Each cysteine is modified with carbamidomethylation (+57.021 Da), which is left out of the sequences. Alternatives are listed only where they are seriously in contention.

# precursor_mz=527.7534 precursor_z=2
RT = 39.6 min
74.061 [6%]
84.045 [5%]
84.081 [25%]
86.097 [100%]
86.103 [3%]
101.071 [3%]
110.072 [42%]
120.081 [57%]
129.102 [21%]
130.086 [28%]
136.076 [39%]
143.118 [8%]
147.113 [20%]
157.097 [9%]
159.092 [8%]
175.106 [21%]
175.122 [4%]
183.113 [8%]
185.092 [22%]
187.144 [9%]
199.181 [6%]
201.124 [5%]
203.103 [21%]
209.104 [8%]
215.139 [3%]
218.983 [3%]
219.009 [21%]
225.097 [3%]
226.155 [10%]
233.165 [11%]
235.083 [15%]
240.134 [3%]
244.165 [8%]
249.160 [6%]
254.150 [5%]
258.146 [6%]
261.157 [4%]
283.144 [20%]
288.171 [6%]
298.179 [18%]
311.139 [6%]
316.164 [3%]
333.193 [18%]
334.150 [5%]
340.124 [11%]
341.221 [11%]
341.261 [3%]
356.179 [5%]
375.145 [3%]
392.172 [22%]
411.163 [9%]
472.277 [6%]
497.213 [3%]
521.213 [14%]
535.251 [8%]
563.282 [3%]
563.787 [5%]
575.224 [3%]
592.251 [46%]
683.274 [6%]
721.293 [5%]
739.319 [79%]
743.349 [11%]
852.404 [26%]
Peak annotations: L/I immonium 86.097 | y_6 739.319 | F immonium 120.081 | y_5 592.251 | y_7 852.404 | b_2-18 185.092 | y_3 392.172 | a_2 175.106 | b_2 203.103 | b_3-18 298.179 | y_4 521.213 | int. TI-28 187.144 | a_1 74.061 | E-18 immonium 84.045 | y_1 175.122 | int. TI 215.139 | y_3-17 375.145 | y_5-17 575.224
Candidate: TTIFAEGCR
How sure: almost certain
Next best: none in contention
Modifications: only the fixed ones
Molecular formula: C44H71N13O15S
Calculated monoisotopic mass: 1053.4913 Da
Matched intensity: 49%
Bond coverage: 6 of 8
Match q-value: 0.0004
Taxon: Drosophila melanogaster
Neutral mass: 1053.492 Da

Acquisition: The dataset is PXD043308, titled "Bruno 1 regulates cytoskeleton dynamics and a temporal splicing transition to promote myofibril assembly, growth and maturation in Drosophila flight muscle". Taxon: Drosophila melanogaster. Sample conditions: material: flight muscle. Digestion: trypsin. MS/MS on Q Exactive HF, fragmentation by HCD.